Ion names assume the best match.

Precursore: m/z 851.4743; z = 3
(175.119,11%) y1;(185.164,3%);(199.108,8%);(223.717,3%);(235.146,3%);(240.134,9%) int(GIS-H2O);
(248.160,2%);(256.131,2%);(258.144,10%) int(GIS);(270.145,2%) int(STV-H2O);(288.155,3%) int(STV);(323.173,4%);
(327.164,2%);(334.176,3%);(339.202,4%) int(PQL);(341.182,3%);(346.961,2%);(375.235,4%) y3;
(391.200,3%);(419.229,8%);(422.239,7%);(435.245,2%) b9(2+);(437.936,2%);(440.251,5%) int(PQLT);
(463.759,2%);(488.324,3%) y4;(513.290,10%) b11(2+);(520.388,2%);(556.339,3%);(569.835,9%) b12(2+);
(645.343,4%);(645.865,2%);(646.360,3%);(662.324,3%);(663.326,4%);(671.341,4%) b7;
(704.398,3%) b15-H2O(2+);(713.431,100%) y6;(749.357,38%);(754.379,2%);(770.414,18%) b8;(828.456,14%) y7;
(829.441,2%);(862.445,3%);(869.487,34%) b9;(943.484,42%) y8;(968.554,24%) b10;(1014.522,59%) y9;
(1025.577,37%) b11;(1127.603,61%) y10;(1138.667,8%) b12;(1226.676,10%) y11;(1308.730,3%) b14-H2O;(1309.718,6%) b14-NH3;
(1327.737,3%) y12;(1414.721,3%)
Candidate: LRAGSDAVVVGISTVLADDPQLTVR
Confidence: very strong
Precursor mass error: +1.6 ppm
Explained intensity: 80%
Bond coverage: 16 of 24
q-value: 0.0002
Protein match: 2,5-diamino-6-(ribosylamino)-4(3H)-pyrimidinone 5'-phosphate reductase (ribD, A0A060HTN5)
Location: 36-60
Neutral mass: 2551.401 Da
Residues whose order the peaks leave open: L1-A7, P20-Q21, T23-V24

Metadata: The biological material was derived from Nitrososphaera viennensis EN76. The study examines how the soil ammonia-oxidizing archaeon Nitrososphaera viennensis responds to copper limitation induced by the chelator TETA. Transcriptomics compared copper-limited and copper-replete cultures. Proteomics covered only two copper-limited cultures harvested on day 13, with no control proteomes. Experimental condition: strain: EN76; material: cells; treatment: copper limitation (TETA chelator); time: 13 days; extract: TRIzol protein extract. The proteins underwent trypsin digestion. MS instrument: Q Exactive Plus. Fragments with a clear isotope pattern were recalculated as singly charged ions.